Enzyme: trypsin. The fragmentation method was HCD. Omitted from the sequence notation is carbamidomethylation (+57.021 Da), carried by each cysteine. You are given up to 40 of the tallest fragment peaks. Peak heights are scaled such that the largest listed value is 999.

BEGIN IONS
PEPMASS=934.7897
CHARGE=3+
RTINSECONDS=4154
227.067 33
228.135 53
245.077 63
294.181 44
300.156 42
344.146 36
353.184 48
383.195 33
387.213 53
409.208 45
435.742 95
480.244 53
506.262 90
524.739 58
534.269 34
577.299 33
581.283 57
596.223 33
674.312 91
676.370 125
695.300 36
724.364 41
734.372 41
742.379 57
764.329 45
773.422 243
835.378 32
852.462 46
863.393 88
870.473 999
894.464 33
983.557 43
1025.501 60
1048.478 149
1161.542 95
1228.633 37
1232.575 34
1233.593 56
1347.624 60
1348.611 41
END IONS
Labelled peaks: {"internal ED-H2O": 227.067, "internal NL": 228.135, "internal ED": 245.077, "y_2": 294.181, "internal LAD": 300.156, "internal EVD": 344.146, "internal PVDA": 383.195, "y_7(2+)": 387.213, "internal PPVD": 409.208, "y_8(2+)": 435.742, "y_4": 480.244, "internal PPPVD": 506.262, "b_10(2+)": 524.739, "b_5": 534.269, "internal PPPVDA": 577.299, "b_11(2+)": 581.283, "b_13(2+)": 674.312, "y_6": 676.370, "b_7": 764.329, "y_7": 773.422, "y_8-H2O": 852.462, "b_8": 863.393, "y_8": 870.473, "y_9": 983.557, "b_10": 1048.478, "b_11": 1161.542, "b_13": 1347.624}
Sequence: APHEVDDVANLADVEDEIPPPVDAFK (confidence 98%)
Mods: none | Formula: C124H188N30O44 | Precursor mass error: +2.7 ppm | Bond coverage: 12 of 25 | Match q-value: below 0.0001 | Observed mass: 2801.347 Da | Residues whose order the peaks leave open: A1-V5, A9-N10, A12-D13, V14-E17, P21-V22, D23-A24, F25-K26